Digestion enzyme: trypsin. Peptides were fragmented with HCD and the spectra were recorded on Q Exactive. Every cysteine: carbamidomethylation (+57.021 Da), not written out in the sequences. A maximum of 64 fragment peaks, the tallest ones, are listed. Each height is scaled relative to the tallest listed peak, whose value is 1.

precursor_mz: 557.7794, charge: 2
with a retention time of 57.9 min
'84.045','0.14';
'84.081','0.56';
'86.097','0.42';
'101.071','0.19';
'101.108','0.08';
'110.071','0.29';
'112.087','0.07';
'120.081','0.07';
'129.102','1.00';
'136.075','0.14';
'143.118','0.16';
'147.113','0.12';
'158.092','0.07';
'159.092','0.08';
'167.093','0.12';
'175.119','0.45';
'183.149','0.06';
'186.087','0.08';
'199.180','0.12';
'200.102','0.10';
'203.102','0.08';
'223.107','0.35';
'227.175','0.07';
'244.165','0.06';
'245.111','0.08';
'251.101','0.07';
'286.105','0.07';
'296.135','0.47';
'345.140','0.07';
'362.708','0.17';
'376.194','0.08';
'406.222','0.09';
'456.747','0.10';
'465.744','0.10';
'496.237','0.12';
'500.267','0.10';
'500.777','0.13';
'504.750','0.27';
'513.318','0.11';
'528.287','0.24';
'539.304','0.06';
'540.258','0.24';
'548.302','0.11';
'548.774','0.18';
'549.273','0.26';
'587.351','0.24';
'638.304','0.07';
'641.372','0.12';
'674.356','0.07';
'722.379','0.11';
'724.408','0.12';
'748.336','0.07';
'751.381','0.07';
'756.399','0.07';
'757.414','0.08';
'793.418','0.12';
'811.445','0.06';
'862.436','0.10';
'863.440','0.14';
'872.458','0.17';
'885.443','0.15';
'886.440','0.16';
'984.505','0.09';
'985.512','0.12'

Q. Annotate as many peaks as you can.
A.
* 175.119 = y1+ +R
* 587.351 = y5+
* 724.408 = y6+ +H
* 362.708 = y6++
* 811.445 = y7+ +S
* 406.222 = y7++
* 456.747 = y8++ +T
* 500.267 = y9++ +S
* 158.092 = y1-NH3+
* 286.105 = b3-H2O+
* 548.774 = parent-H2O++
* 84.045 = Imm-E-H2O
* 86.097 = Imm-L/I
* 110.071 = Imm-H
* 112.087 = Imm-R-NH3

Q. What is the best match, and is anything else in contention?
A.
* DSTSHGIIER (prob. 0.99)

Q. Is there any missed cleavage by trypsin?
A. No site was missed.

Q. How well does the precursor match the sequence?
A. The deviation from the calculated m/z of 557.7780 is +2.5 ppm.

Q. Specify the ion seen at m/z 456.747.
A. m/z 456.747 is assigned as y8++, that is, the last 8 residues (TSHGIIER), charge 2+.